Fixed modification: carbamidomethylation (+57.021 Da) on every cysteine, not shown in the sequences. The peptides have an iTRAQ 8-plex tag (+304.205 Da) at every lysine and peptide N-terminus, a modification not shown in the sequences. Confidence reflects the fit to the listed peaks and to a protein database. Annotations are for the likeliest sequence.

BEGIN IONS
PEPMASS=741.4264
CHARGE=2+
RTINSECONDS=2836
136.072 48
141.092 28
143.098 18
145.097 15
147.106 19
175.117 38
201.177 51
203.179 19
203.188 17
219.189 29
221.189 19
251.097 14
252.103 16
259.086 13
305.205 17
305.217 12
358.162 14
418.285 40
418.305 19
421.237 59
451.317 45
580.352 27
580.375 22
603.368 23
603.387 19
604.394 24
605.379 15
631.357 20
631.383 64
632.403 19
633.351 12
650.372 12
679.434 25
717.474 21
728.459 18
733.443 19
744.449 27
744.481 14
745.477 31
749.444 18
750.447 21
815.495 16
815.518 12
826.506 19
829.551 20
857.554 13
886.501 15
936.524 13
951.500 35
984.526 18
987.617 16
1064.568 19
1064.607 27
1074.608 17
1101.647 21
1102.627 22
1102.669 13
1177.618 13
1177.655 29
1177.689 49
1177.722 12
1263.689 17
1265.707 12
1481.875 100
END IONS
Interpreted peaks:
y1 +R: 175.12
y6: 650.37
y7 +V: 749.44
y9 +SD: 951.50
y10 +I: 1064.57
b1 +L: 418.31
b4 +ISD: 733.44
y6-NH3: 633.35
p: 1481.88
cleaved tag: 305.22
Best hit: LISDVFGTGIR (confidence 90%)
Molecular formula: C60[13C]7H112N17[15N]O19 | Bonds covered: 5 of 10 | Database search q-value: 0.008 | Precursor neutral mass: 1480.838 Da

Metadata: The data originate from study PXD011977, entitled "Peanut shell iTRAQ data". Sampled organism(s): Arachis hypogaea. Sample details: run type: fraction series; material: shell; extract: high-pH reversed-phase peptide fraction; itraq channels: mixed treatment conditions. Protein digestion was performed with trypsin. Acquired on TripleTOF 5600.